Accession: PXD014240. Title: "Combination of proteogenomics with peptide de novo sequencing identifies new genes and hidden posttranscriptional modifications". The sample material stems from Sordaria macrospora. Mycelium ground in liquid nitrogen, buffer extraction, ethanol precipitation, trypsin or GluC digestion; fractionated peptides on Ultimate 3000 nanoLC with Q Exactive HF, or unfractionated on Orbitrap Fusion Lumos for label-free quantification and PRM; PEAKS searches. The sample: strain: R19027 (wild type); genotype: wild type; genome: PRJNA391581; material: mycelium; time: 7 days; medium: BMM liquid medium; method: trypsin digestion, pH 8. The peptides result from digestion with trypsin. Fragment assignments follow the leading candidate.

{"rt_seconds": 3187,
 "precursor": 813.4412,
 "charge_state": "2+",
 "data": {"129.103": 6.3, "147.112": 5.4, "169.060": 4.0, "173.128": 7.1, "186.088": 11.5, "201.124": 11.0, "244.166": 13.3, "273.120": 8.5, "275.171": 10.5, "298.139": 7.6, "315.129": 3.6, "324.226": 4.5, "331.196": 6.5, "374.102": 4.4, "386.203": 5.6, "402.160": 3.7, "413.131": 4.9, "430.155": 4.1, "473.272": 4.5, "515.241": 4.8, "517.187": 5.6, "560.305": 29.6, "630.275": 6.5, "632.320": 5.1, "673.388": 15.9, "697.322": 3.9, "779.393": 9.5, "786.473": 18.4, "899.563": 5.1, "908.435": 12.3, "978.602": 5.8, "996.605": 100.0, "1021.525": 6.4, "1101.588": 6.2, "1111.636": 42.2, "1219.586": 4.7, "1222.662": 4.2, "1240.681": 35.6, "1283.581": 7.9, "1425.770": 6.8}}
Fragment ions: y1 +K (147.112) | y2 +P (244.166) | y3 +S (331.196) | y5 +AA (473.272) | y6 +S (560.305) | y7 +I (673.388) | y8 +L (786.473) | y9 +I (899.563) | y10 +P (996.605) | y11 +D (1111.636) | y12 +E (1240.681) | y14 +GQ (1425.770) | b2 +LS (201.124) | b4 +GQ (386.203) | b5 +E (515.241) | b6 +D (630.275) | y1-H2O (129.103) | y10-H2O (978.602) | y12-H2O (1222.662) | a2 (173.128) | int(GQ) (186.088) | int(SGQ) (273.120) | int(GQE) (315.129) | int(PIL) (324.226) | int(SGQE) (402.160) | int(GQED) (430.155)
Candidate: LSGQEDPILISAASPK - 99%
Modified residues: none
Elemental formula: C71H120N18O25
Precursor mass error: +0.4 ppm
Intensity explained: 80%
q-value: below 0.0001
From protein: DUF7905 domain-containing protein (SMACR_00486, A0A8S9A2P6)
Position in protein: 70-85
Precursor neutral mass: 1624.868 Da
Order not fixed by the main ion series: L1-S2, G3-Q4
Likely co-fragmented peptide: LTQDM(+15.99)LEFAEEGVK [z=2] - y7 (779.393) | y8 (908.435) | y9 (1021.525) | y11 (1283.581)